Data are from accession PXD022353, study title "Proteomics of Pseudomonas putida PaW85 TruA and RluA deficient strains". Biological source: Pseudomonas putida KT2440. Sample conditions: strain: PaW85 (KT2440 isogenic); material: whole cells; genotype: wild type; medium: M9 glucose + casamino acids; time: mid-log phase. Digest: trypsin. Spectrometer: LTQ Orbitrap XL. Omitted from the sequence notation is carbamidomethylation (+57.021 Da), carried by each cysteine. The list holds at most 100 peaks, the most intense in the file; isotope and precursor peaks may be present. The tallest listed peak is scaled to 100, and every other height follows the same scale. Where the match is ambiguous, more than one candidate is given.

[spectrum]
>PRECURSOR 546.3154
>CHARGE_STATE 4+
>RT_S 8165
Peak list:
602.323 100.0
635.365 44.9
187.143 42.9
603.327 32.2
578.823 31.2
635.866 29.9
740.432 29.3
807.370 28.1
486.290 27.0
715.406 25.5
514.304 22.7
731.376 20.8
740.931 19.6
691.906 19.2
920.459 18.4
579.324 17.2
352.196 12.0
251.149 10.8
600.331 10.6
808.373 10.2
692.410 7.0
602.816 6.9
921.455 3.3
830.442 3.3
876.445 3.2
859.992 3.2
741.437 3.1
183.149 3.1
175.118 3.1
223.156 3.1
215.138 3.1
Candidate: TLHIHTPLIESRPLSLAAGR
Chance of being right: 0.90
Modifications: none; Calculated mass: 2181.2382 Da; Source protein: L-serine ammonia-lyase (PP_2930, Q88IR9); Protein positions: 2-21; Taxon: Pseudomonas putida; Precursor neutral mass: 2181.232 Da
Fragment assignments:
  175.118 y1
  187.143 a2
  215.138 b2
  223.156 int. LH-CO
  251.149 int. LH
  352.196 b3
  514.304 y10^2
  578.823 y11^2
  579.324 y11^2 13C
  635.365 y12^2
  635.866 y12^2 13C
  691.906 y13^2
  692.410 y13^2 13C
  740.432 y14^2
  740.931 y14^2 13C
  741.437 y14^2 13C2